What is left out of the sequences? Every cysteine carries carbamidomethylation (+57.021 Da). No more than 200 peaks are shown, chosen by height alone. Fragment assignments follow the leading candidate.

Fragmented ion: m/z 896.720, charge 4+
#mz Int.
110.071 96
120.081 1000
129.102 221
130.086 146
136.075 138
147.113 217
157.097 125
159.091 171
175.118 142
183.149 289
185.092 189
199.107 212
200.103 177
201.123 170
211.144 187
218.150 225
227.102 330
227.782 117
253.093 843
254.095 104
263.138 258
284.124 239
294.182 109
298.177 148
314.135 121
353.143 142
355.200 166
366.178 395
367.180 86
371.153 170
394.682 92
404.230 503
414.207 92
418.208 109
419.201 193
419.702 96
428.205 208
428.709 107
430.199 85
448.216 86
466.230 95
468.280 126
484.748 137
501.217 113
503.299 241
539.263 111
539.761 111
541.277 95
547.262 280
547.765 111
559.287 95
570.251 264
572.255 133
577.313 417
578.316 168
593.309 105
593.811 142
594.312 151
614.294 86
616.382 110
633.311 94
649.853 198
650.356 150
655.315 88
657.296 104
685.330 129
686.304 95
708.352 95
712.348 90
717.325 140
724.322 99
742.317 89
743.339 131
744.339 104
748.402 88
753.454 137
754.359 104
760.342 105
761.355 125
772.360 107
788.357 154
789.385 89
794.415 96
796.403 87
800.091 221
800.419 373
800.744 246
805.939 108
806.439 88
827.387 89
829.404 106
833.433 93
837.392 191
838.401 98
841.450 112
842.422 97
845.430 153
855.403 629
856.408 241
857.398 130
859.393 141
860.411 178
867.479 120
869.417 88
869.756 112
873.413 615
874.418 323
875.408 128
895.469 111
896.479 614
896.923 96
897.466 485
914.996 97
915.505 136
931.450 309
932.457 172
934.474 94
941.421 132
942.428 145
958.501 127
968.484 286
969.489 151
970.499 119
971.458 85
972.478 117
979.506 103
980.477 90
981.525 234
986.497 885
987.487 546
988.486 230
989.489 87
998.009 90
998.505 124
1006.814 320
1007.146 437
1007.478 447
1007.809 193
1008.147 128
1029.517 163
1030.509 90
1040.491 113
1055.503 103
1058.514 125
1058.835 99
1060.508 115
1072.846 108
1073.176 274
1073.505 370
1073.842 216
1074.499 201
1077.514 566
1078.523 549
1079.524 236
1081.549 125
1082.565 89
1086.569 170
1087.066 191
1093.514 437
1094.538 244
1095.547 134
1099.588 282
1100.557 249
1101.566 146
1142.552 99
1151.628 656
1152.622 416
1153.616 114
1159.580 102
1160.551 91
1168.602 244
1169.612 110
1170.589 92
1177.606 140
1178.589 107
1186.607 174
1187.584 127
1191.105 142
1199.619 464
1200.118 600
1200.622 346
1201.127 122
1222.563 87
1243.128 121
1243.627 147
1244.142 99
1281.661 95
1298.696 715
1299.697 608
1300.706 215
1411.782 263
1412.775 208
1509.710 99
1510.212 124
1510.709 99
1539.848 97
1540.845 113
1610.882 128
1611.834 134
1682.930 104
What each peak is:
y1 +K	147.113
y2 +A	218.150
y3 +W	404.230
y4 +V	503.299
y5 +L	616.382
y7 +NH	867.479
y8 +N	981.525
y10 +GL	1151.628
y11 +F	1298.696
y11²⁺	649.853
y12 +I	1411.782
y13 +Q	1539.848
y14 +A	1610.882
y14²⁺	805.939
y15²⁺ +A	841.450
y16²⁺ +F	914.996
y20²⁺	1086.569
y22²⁺ +PE	1199.619
y22³⁺	800.091
y23²⁺ +S	1243.128
b2 +LP	211.144
b3 +S	298.177
b4 +G	355.200
b5 +I	468.280
b7 +GC	685.330
b8 +S	772.360
b9 +T	873.413
b10 +I	986.497
b11 +L	1099.588
b12 +S	1186.607
y1-H2O	129.102
y1-NH3	130.086
y2-NH3	201.123
y11-NH3	1281.661
y22-NH3²⁺	1191.105
b8-H2O	754.359
b9-H2O	855.403
b10-H2O	968.484
b12-H2O	1168.602
a2	183.149
a10	958.501
internal PS-CO	157.097
internal PS	185.092
internal PE-CO	199.107
internal AQ	200.103
internal PE	227.102
internal PEG	284.124
internal SPE	314.135
internal AQFA	418.208
internal PEGSAQ	570.251
immonium H	110.071
immonium F	120.081
immonium W	159.091
y11²⁺+i	650.356
y22³⁺+i	800.419
y14²⁺+i	806.439
b9-H2O+i	856.408
b9+i	874.418
y16²⁺+i	915.505
b10-H2O+i	969.489
b10-H2O+2i	970.499
y20²⁺+i	1087.066
y10+i	1152.622
y10+2i	1153.616
b12-H2O+i	1169.612
y22²⁺+i	1200.118
y22²⁺+2i	1200.622
y22²⁺+3i	1201.127
y23²⁺+i	1243.627
y11+i	1299.697
y11+2i	1300.706
y12+i	1412.775
y13+i	1540.845
Top candidate: LPSGIGCSTILSPEGSAQFAAQIFGLNNHLVWAK (90%)
Mods: only the fixed ones
Chemical formula: C162H251N43O47S
Backbone bonds with an ion: 25 of 33
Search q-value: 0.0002
Source protein: Bifunctional phosphoribosylaminoimidazole carboxylase/phosphoribosylaminoimidazole succinocarboxamide synthetase (Paics, Q9DCL9)
Measured neutral mass: 3582.851 Da
Order taken from the database: L1-P2, G6-C7, P13-E14, G15-Q18, G25-L26, N28-H29

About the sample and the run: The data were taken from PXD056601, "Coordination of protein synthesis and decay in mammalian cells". The sample material stems from Mus musculus. The sample was digested using trypsin. These are HCD spectra acquired on Orbitrap Exploris 480.